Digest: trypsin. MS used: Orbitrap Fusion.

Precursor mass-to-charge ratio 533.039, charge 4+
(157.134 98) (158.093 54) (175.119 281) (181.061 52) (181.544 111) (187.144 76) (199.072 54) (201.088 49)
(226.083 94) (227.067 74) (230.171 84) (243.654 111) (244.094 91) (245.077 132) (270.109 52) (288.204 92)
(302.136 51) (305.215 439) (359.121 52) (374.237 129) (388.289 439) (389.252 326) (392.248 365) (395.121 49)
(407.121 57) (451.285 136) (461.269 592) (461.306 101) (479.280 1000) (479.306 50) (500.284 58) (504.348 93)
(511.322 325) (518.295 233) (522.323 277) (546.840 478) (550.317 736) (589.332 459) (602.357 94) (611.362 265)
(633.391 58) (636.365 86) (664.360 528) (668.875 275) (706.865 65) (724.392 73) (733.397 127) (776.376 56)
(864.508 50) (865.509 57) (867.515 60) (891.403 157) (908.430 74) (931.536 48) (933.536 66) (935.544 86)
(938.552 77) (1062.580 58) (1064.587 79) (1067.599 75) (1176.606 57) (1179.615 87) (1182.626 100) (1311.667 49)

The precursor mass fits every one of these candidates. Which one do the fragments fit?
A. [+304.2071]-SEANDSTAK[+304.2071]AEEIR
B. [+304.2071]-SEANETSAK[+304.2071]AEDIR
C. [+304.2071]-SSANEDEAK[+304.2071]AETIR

Best fit: C
Tally of matched b and y ions: 5 for A, 3 for B and 15 for C.

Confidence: firm, 99%
Peak identities: {"b2": 479.280, "b3": 550.317, "b2-18": 461.269, "b4": 664.360, "y7^2": 546.840, "y5": 589.332, "tag ion": 305.215, "b1": 392.248, "y3": 389.252, "y6^2": 511.322, "y1": 175.119, "a3": 522.323, "y9^2": 668.875, "y8^2": 611.362, "y4": 518.295, "b6-17": 891.403, "a2": 451.285, "int ED": 245.077, "y10^2": 733.397, "int NE-18": 226.083, "y8-18^2": 602.357, "int AK[+304.2071]": 504.348, "y2": 288.204, "int NE": 244.094, "a4": 636.365, "int ED-18": 227.067, "b6": 908.430, "y10-18^2": 724.392, "y4-18": 500.284, "int EAK[+304.2071]": 633.391, "b5-17": 776.376, "y1-17": 158.093, "int NED": 359.121, "int AET": 302.136, "int EA": 201.088}